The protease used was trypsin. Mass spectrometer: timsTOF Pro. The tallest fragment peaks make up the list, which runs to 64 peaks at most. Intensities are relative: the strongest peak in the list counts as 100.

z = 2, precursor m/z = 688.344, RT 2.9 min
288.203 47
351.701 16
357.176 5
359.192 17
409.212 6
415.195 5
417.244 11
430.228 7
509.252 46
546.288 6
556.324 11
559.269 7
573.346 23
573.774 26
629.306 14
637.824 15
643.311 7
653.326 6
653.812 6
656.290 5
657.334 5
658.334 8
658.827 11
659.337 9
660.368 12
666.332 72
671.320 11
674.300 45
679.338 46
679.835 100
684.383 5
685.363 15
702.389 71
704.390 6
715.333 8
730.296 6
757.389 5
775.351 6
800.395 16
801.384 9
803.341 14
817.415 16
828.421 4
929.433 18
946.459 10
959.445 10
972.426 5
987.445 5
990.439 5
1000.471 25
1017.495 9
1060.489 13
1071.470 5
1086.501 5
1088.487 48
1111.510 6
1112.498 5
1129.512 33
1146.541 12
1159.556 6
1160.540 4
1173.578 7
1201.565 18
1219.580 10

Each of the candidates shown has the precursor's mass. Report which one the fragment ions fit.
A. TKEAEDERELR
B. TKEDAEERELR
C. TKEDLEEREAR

A, i.e. TKEAEDERELR. Match counts for b and y ions: 21 for A, 16 for B and 7 for C.

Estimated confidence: firm, 99%
Annotated peaks: 679.835 is precursor-NH3++, 702.389 is y5+, 1088.487 is b9+, 288.203 is y2+, 679.338 is precursor-H2O++, 509.252 is y8++, 674.300 is b6+, 1129.512 is y9-NH3+, 573.774 is y9++, 1000.471 is y8-NH3+, 573.346 is y4+, 929.433 is y7-NH3+, 1201.565 is b10+, 359.192 is b3+, 351.701 is y5++, 817.415 is y6+, 800.395 is y6-NH3+, 685.363 is y5-NH3+, 637.824 is y10++, 803.341 is b7+, 629.306 is y10-NH3++, 1060.489 is a9+, 1146.541 is y9+, 417.244 is y3+, 556.324 is y4-NH3+, 959.445 is b8+, 946.459 is y7+, 1017.495 is y8+, 559.269 is b5+, 1173.578 is a10+, 430.228 is b4+, 409.212 is y6++, 775.351 is a7+, 684.383 is y5-H2O+, 415.195 is internal ERE, 1071.470 is b9-NH3+, 656.290 is b6-H2O+